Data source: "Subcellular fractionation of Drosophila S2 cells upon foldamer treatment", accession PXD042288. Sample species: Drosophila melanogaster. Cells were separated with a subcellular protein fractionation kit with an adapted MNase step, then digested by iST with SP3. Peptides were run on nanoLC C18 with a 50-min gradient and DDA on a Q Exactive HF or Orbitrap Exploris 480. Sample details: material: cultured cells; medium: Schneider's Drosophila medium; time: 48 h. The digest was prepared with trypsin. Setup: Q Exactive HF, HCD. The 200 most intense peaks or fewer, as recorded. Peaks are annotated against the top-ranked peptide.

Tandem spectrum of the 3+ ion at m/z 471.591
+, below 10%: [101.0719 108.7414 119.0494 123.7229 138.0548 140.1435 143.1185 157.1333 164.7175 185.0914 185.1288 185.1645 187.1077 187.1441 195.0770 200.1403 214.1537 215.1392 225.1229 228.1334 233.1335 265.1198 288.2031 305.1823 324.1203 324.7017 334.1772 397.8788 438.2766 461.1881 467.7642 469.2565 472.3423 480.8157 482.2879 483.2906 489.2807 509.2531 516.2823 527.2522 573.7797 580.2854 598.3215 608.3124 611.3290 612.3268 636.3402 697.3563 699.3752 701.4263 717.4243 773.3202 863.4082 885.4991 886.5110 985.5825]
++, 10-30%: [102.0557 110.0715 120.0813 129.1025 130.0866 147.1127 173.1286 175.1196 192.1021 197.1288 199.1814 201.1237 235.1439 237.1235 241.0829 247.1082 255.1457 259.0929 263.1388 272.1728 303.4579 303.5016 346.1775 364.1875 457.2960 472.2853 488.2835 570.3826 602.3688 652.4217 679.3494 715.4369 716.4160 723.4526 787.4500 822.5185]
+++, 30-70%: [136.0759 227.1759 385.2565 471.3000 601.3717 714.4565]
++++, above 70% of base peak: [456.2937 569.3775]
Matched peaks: 136.0759 (imm. Y), 175.1196 (y1), 237.1235 (a2), 247.1082 (b2-H2O), 255.1457 (y2-NH3), 265.1198 (b2), 272.1728 (y2), 334.1772 (YVA internal), 346.1775 (b3-H2O), 364.1875 (b3), 385.2565 (y3), 456.2937 (y4), 457.2960 (y4 M+1), 527.2522 (b4), 569.3775 (y5), 570.3826 (y5 M+1), 608.3124 (b5-H2O), 679.3494 (b6-H2O), 697.3563 (b6), 716.4160 (y6), 717.4243 (y6 M+1), 723.4526 (y7-CH4SO), 787.4500 (y7), 822.5185 (y8-CH4SO), 886.5110 (y8), 985.5825 (y9-CH4SO)
Peptide call: YTVYVAM[Oxidation]IALPR
Assignment confidence: 99%
Mods: oxidation on M7 | Calculated mass: 1411.7534 Da | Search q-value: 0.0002 | Protein: 26S proteasome non-ATPase regulatory subunit 6 (Rpn7, Q9V3G7) | Observed mass: 1411.751 Da | Residues the ladder does not order: Y1-T2